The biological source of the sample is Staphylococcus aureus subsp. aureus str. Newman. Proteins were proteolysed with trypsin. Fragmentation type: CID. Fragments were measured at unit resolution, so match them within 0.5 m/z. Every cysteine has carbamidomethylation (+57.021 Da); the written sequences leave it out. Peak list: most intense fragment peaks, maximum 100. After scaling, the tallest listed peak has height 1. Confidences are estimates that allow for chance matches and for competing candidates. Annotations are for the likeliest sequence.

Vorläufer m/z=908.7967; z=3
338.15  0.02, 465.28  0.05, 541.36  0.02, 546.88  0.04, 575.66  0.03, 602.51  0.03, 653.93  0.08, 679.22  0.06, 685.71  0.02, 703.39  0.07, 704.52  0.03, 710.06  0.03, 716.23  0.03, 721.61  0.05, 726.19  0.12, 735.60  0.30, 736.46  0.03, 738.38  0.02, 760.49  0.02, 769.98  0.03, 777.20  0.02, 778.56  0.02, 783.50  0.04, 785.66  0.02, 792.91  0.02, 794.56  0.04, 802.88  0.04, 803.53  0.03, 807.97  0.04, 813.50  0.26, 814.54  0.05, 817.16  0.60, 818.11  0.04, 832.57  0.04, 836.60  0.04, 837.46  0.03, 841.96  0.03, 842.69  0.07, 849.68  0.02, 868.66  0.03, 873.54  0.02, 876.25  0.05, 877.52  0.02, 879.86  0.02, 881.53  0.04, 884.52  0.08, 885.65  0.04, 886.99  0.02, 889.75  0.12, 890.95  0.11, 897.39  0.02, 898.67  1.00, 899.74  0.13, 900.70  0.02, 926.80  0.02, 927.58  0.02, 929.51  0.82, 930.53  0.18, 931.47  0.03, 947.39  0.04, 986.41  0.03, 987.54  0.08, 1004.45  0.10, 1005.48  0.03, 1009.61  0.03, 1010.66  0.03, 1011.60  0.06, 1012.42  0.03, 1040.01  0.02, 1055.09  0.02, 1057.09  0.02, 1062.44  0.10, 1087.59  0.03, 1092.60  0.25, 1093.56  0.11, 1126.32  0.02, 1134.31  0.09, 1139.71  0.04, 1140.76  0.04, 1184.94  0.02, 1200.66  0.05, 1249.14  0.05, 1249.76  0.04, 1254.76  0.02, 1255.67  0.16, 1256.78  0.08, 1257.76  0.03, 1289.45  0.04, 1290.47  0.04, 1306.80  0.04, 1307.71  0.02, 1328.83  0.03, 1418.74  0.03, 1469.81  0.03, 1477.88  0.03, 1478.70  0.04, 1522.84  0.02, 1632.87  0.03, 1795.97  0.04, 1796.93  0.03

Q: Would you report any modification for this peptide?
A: The answer is no.

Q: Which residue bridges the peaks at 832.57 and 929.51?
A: The observed gap, 96.94, agrees with the residue mass of proline (P), 97.05.

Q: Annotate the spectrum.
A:
- 602.51: y_6
- 703.39: y_7
- 832.57: y_8
- 929.51: y_9
- 1092.60: y_10
- 1255.67: y_11
- 1418.74: y_12
- 710.06: y_12^2
- 1249.14: y_22^2
- 541.36: b_5
- 836.60: b_8
- 1306.80: b_12
- 653.93: b_12^2
- 1469.81: b_13
- 735.60: b_13^2
- 1632.87: b_14
- 817.16: b_14^2
- 1795.97: b_15
- 898.67: b_15^2
- 1011.60: b_17^2
- 1062.44: b_18^2
- 1134.31: b_20^2
- 1004.45: y_17-H2O^2
- 889.75: b_15-H2O^2
- 704.52: y_7 13C
- 930.53: y_9 13C
- 1093.56: y_10 13C
- 1256.78: y_11 13C
- 1307.71: b_12 13C
- 1796.93: b_15 13C

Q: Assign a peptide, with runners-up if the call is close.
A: VKEAISAHLDELYYYPETGSPTLK [0.99]

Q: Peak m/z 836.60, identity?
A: What appears at m/z 836.60 is b_8, namely the first 8 residues (VKEAISAH), charge 1+.